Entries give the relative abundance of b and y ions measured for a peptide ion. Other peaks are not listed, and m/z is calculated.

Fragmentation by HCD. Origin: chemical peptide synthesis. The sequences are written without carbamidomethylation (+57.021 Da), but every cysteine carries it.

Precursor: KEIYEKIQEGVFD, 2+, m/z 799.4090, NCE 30
134.0448;2% = y1
258.1448;20% = b2
281.1132;100% = y2
371.2289;38% = b3
380.1816;3% = y3
437.2031;2% = y4
516.7899;4% = b8^2+
534.2922;23% = b4
566.2457;4% = y5
581.3112;9% = b9^2+
609.8219;19% = b10^2+
659.3561;43% = b11^2+
663.3348;34% = b5
694.3043;8% = y6
732.8903;16% = b12^2+
791.4298;23% = b6
807.3883;3% = y7
904.5139;24% = b7
935.4833;13% = y8
1032.5724;17% = b8
1064.5259;10% = y9
1161.6150;13% = b9
1218.6365;8% = b10
1227.5892;16% = y10
1317.7048;22% = b11
1340.6732;14% = y11
1469.7158;5% = y12

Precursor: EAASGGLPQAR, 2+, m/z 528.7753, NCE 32
175.1190;6% = y1
201.0870;24% = b2
246.1561;3% = y2
272.1241;7% = b3
359.1561;1% = b4
374.2146;3% = y3
471.2674;100% = y4
473.1991;1% = b6
584.3515;9% = y5
641.3729;25% = y6
698.3944;62% = y7
785.4265;62% = y8
856.4636;34% = y9
927.5007;2% = y10

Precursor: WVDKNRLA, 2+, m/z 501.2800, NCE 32
203.1390;8% = y2
286.1550;7% = b2
301.1927;2% = y5^2+
358.7061;8% = y6^2+
359.2401;2% = y3
400.2141;5% = b6^2+
408.2403;9% = y7^2+
456.7561;1% = b7^2+
473.2831;13% = y4
601.3780;25% = y5
716.4050;100% = y6
815.4734;35% = y7

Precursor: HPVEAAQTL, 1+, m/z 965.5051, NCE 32
235.1190;100% = b2
334.1874;28% = b3
361.2082;4% = y3
463.2299;34% = b4
534.2671;33% = b5
605.3042;39% = b6
733.3628;34% = b7
828.4462;23% = y8
834.4105;31% = b8

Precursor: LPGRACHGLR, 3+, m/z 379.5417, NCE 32
175.1190;14% = y1
241.6453;2% = y4^2+
288.2030;2% = y2
345.2245;13% = y3
425.2111;3% = b8^2+
435.2298;2% = y7^2+
463.7405;37% = y8^2+
482.2834;5% = y4
512.2669;100% = y9^2+
642.3140;3% = y5
713.3511;6% = y6
849.4148;3% = b8

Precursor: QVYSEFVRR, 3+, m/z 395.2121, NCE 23
175.1190;2% = y1
228.1343;2% = b2
289.1821;5% = y4^2+
353.7034;7% = y5^2+
397.2194;58% = y6^2+
478.7511;100% = y7^2+
528.2853;8% = y8^2+